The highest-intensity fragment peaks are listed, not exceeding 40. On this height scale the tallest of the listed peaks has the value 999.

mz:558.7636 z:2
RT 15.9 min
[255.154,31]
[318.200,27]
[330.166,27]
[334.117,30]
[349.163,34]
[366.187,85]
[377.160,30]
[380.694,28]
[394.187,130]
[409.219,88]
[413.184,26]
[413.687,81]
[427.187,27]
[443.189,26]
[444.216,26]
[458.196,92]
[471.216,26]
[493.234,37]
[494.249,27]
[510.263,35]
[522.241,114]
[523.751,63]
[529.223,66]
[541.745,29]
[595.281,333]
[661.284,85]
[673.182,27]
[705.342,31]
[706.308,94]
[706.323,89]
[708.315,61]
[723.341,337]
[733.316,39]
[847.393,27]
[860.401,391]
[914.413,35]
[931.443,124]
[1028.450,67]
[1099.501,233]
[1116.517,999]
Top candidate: ANAHQGEAYR (99%)
Mods: none | Molecular formula: C46H69N17O16 | Intensity explained: 70% | Backbone bonds with an ion: 5 of 9 | Neutral mass: 1115.513 Da | Termini: one end was not made by the enzyme
Assigned peaks: 409.219: y3, 595.281: y5, 723.341: y6, 860.401: y7, 931.443: y8, 394.187: b4, 522.241: b5, 708.315: b7, 706.323: y6-NH3, 914.413: y8-NH3, 1028.450: y9-NH3, 377.160: b4-NH3, 366.187: a4, 494.249: a5, 1116.517: parent

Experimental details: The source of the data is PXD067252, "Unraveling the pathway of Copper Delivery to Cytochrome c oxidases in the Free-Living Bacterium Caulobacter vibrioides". Source species: Caulobacter vibrioides NA1000. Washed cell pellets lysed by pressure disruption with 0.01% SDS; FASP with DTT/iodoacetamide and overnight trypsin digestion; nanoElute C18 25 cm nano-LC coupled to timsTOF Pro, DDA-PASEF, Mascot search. Recorded for this sample: strain: NA1000; material: whole cells. The digesting enzyme was trypsin. The instrument in this experiment was timsTOF Pro.